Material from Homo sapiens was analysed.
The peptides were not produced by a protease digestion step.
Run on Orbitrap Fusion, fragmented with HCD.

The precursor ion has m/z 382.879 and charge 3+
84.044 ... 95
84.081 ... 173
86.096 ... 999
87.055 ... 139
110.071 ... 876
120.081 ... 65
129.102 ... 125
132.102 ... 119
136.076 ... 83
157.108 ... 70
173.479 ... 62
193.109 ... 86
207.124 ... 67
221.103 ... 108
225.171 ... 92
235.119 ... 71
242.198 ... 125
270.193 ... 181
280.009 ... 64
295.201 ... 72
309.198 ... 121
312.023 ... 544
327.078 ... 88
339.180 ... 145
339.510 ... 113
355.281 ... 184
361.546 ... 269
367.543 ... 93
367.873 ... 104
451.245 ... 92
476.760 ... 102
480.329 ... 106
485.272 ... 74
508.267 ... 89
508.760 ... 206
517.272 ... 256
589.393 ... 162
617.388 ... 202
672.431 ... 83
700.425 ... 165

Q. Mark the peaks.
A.
Imm-L/I	86.10
Imm-N	87.06
Imm-H	110.07
y1	132.10
int. PH-CO	207.12
int. PH	235.12
a2	242.20
b2	270.19
b5++	309.20
a3	355.28
precursor-CH4SO+++	361.55
b7++	451.25
b4	480.33
b8++	508.27
a5	589.39
b5	617.39
b6-CH4SO	700.43

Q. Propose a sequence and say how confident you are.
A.
* RLLPHM(ox)HNI | very strong, 99%

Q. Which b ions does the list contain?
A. b2, b4, b5, b7 and b8.